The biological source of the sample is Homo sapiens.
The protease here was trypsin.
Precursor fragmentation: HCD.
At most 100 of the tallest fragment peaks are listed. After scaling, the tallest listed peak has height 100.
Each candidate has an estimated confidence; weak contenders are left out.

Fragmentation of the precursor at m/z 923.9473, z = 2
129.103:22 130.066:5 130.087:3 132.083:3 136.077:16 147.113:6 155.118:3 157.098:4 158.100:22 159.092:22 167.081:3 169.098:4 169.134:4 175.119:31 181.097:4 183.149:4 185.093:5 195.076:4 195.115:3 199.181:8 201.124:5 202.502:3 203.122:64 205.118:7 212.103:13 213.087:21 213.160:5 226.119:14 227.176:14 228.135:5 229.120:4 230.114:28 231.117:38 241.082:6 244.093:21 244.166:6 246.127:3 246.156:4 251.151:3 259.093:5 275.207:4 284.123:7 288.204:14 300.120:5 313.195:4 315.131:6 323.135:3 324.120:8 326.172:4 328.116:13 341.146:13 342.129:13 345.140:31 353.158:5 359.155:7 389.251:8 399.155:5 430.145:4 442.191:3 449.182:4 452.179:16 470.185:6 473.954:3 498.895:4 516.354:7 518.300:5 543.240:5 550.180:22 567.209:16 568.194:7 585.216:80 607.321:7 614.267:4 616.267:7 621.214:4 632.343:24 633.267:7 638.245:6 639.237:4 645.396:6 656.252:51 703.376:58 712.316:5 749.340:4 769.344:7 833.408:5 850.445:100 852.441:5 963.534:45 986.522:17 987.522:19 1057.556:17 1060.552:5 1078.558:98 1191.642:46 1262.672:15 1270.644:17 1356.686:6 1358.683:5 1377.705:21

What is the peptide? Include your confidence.
1. [Gln->pyro-Glu]-QETQDALDIFANETLR (confidence 0.99)

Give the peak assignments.
y1 175.119 | LD-CO internal 201.124 | TQ-H2O internal 212.103 | a2 213.087 | LD internal 229.120 | TQ internal 230.114 | b2 241.082 | QD internal 244.093 | y2 288.204 | QDA internal 315.131 | b3-H2O 324.120 | ETQ-H2O internal 341.146 | b3 342.129 | TQD internal 345.140 | ETQ internal 359.155 | y3 389.251 | b4-H2O 452.179 | b4 470.185 | y4 518.300 | b5-H2O 567.209 | b5-NH3 568.194 | b5 585.216 | y5 632.343 | b6-H2O 638.245 | b6-NH3 639.237 | b6 656.252 | y6 703.376 | b7 769.344 | y7-NH3 833.408 | y7 850.445 | y8 963.534 | y9-H2O 1060.552 | y9 1078.558 | y10 1191.642 | y11 1262.672 | y12 1377.705

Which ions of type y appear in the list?
y1, y2, y3, y4, y5, y6, y7, y8, y9, y10, y11 and y12.

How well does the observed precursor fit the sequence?
Calculated m/z: 923.9445; error: +3.0 ppm.